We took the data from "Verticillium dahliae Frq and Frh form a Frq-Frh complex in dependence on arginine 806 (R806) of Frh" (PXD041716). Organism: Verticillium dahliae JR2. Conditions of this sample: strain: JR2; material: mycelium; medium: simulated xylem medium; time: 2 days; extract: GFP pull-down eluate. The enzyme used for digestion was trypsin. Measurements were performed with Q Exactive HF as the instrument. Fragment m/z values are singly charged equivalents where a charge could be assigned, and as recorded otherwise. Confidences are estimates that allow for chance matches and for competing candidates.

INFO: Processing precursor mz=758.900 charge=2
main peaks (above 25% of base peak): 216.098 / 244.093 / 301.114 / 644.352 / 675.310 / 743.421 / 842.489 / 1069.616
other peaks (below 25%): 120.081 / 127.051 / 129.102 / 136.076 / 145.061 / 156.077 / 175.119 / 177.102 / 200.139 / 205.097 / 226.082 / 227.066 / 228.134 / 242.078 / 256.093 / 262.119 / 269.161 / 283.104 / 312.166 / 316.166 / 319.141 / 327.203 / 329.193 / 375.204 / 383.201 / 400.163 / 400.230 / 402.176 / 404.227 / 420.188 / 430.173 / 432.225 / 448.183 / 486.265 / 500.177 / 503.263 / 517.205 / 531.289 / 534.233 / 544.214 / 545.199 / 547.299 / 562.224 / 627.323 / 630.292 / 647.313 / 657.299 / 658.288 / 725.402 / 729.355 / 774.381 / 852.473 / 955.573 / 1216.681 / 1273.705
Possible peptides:
#1 D[Carbamidomethyl]AGFNIVVPFAPGR: very low
#2 [Carbamidomethyl]-DAGFNIVVPFAPGR: very low
The peaks do not settle the modification site.
Peak labels (best match):
  120.081 immonium F
  145.061 a1
  175.119 y1
  177.102 int GF-CO
  200.139 int NI-CO
  205.097 int GF
  216.098 a2
  226.082 b2-H2O
  228.134 int NI
  244.093 b2
  262.119 int FN
  283.104 b3-H2O
  301.114 b3
  312.166 y3-NH3
  316.166 int PFA
  319.141 int GFN
  327.203 int NIV
  329.193 y3
  375.204 int FNI
  383.201 y4-NH3
  400.230 y4
  420.188 a4
  430.173 b4-H2O
  432.225 int GFNI
  448.183 b4
  534.233 a5
  544.214 b5-H2O
  545.199 b5-NH3
  547.299 y5
  562.224 b5
  627.323 y6-NH3
  644.352 y6
  647.313 a6
  657.299 b6-H2O
  658.288 b6-NH3
  675.310 b6
  743.421 y7
  774.381 b7
  842.489 y8
  955.573 y9
  1069.616 y10
  1216.681 y11
  1273.705 y12